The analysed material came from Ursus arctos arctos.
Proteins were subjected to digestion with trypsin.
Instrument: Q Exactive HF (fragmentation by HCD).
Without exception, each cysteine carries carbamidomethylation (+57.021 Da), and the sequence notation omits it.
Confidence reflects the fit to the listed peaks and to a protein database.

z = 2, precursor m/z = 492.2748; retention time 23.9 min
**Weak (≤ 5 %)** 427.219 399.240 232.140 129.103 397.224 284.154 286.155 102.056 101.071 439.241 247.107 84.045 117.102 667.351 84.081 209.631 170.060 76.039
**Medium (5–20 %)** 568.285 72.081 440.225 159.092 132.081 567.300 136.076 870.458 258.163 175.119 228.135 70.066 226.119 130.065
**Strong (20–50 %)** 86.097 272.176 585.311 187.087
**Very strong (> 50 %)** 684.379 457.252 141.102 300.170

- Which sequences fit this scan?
  LWVQPQGR (confidence 0.99)

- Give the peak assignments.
  y(6) at 684.379, y(4) at 457.252, b(2) at 300.170, Imm-L/I at 86.097, a(2) at 272.176, y(5) at 585.311, y(5)-NH3 at 568.285, Imm-V at 72.081, y(4)-NH3 at 440.225, Imm-W at 159.092, y(7) at 870.458, y(1) at 175.119, VQ internal at 228.135, Imm-P at 70.066, QP internal at 226.119, y(7)-NH3²⁺ at 427.219, b(3) at 399.240, y(2) at 232.140, WV internal at 286.155, Imm-Q at 101.071, y(4)-H2O at 439.241, Imm-Q-NH3 at 84.045, y(6)-NH3 at 667.351

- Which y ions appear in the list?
  y1, y2, y4, y5, y6 and y7.

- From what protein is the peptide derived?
  Sex hormone-binding globulin (SHBG, A0A452QA18, Ursus americanus), residues 342 to 349 (other genes whose proteins hold it: 1).

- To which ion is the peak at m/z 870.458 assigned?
  The peak at m/z 870.458 belongs to y(7), i.e. the last 7 residues (WVQPQGR), charge 1+.

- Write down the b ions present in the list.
  b2 and b3.